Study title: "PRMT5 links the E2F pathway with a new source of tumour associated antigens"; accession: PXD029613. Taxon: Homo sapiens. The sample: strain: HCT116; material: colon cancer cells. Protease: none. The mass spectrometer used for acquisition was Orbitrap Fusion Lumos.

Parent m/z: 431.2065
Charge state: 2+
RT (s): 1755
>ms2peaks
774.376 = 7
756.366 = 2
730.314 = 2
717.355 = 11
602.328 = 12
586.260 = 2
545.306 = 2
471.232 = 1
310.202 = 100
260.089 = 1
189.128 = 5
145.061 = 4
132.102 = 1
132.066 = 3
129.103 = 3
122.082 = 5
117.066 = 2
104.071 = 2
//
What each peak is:
y1 +L: 132.102
y5: 545.306
y6 +G: 602.328
y7 +D: 717.355
y8 +G: 774.376
b2 +SG: 145.061
b3 +D: 260.089
b8: 730.314
y8-H2O: 756.366
a2: 117.066
Candidate: SGDGGRAEL
Probability: 0.90
Not ruled out: SGDGEARGL - 0.10
The fragments do not clearly separate these candidates.
Modified residues: none | Calculated monoisotopic mass: 860.3988 Da | Precursor error: -0.4 ppm | Share of listed intensity explained: 27% | Protein: Threonine--tRNA ligase 1, cytoplasmic (TARS1, P26639) | Organism: Homo sapiens | Order not fixed by the main ion series: G5-E8